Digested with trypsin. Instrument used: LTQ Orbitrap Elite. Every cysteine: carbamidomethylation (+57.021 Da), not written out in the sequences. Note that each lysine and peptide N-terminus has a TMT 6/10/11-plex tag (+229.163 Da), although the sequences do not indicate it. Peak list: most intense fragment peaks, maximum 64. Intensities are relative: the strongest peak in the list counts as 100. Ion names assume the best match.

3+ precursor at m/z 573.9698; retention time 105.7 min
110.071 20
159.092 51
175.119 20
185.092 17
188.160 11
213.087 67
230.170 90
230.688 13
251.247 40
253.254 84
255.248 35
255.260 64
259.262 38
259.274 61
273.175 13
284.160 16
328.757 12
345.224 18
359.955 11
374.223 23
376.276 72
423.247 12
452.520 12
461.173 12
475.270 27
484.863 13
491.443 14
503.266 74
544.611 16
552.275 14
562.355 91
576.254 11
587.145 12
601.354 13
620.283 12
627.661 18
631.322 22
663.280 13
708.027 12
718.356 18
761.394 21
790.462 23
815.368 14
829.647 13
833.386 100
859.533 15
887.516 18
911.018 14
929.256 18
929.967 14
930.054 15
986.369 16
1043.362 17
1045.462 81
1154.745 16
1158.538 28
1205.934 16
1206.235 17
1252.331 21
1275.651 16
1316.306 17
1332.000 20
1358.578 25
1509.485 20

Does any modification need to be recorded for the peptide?
No, none to report.

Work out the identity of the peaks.
159.09 (imm. W), 230.17 (whole tag), 374.22 (b2), 376.28 (y1), 475.27 (a3), 503.27 (b3), 562.36 (y2), 631.32 (b4), 718.36 (b5), 790.46 (y4), 815.37 (b6-H2O), 833.39 (b6), 887.52 (y5), 1045.46 (b8), 1158.54 (b9)

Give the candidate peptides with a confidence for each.
#1 SGEQSDPDLWK [99%]

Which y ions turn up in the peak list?
y1, y2, y4 and y5.